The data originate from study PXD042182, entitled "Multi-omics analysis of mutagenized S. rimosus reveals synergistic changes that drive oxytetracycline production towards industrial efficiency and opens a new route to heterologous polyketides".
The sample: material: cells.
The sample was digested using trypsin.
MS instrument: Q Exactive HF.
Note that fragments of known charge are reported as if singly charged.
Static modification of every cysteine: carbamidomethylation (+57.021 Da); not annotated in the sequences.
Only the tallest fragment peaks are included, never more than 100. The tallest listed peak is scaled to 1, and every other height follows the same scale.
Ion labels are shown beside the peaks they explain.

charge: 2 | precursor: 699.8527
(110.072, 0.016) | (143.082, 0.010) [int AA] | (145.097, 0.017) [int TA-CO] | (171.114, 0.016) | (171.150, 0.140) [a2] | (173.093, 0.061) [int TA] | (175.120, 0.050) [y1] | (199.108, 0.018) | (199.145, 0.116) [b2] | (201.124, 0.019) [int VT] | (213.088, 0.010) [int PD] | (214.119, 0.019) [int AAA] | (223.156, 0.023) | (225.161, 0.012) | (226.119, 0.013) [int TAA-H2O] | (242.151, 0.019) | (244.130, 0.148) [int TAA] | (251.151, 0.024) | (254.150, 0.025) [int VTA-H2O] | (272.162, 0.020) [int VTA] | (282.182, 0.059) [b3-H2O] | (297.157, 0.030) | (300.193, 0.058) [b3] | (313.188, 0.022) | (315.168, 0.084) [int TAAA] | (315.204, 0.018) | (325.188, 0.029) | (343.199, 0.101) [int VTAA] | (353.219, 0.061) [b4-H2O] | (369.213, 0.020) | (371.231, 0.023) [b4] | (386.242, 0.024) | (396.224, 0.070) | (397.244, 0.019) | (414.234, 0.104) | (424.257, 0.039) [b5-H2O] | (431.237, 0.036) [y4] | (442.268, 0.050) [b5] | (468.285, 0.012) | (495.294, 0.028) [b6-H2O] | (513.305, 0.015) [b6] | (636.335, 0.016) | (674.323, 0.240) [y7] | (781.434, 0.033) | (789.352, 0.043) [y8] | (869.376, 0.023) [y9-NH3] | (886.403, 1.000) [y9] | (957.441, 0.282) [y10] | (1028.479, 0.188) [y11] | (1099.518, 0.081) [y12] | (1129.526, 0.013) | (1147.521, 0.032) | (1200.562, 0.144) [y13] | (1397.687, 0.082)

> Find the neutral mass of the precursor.
Take the m/z, subtract 1.00728, multiply what remains by 2, and you get 1397.691 Da.

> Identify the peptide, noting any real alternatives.
VVTAAAPDGGENAAR
How sure: 99%

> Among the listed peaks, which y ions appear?
y1, y4, y7, y8, y9, y10, y11, y12 and y13.

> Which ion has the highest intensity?
m/z 886.403 is y9: the last 9 residues (PDGGENAAR), charge 1+.